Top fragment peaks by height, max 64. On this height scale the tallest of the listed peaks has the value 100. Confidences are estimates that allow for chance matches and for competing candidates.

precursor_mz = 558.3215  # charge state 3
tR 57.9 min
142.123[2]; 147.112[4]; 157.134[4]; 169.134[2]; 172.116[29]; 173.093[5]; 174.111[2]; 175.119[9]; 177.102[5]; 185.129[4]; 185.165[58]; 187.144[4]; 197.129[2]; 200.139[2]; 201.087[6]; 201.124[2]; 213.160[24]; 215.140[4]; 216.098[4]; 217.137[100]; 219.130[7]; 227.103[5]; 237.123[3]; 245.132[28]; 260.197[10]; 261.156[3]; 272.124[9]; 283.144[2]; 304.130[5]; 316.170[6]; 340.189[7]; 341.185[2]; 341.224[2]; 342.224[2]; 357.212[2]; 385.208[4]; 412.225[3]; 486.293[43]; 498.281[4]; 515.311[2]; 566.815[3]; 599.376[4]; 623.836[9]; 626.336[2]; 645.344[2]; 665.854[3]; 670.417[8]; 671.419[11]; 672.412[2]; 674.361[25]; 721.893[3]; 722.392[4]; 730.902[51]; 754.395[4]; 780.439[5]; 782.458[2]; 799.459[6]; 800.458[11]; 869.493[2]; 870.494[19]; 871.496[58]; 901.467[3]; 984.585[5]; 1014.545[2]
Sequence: LVITNTLFQQPSRR - 0.99
Modifications: none
Elemental formula: C74H125N23O21
Monoisotopic mass: 1671.9420 Da
Precursor error: +0.4 ppm
Measured neutral mass: 1671.943 Da
Order not fixed by the main ion series: T6-Q10, P11-R13
Identified fragments: 175.119 [y1 +R], 515.311 [y4 +PSR], 566.815 [y9 2+], 623.836 [y10 2+ +N], 674.361 [y11 2+ +T], 730.902 [y12 2+ +I], 780.439 [y13 2+ +V], 213.160 [b2 +LV], 498.281 [y4-NH3], 626.336 [y5-NH3], 754.395 [y6-NH3], 901.467 [y7-NH3], 1014.545 [y8-NH3], 665.854 [y11-NH3 2+], 721.893 [y12-H2O 2+], 722.392 [y12-NH3 2+], 185.165 [a2]
Likely co-fragmented peptide: MIAEAIPELK (2+, m/z 557.81): 147.112 [y1], 245.132 [b2], 260.197 [y2], 316.170 [b3], 486.293 [y4], 599.376 [y5], 670.417 [y6], 799.459 [y7], 870.494 [y8]

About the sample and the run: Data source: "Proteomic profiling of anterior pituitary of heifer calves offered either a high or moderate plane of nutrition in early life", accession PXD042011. Biological source: Bos taurus. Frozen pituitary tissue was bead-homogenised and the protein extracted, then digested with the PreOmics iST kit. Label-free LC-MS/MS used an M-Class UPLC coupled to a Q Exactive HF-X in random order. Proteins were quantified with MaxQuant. Sample conditions: material: anterior pituitary; treatment: high plane of nutrition; time: 21 weeks of age. The digest was prepared with trypsin. Method used for fragmentation: HCD.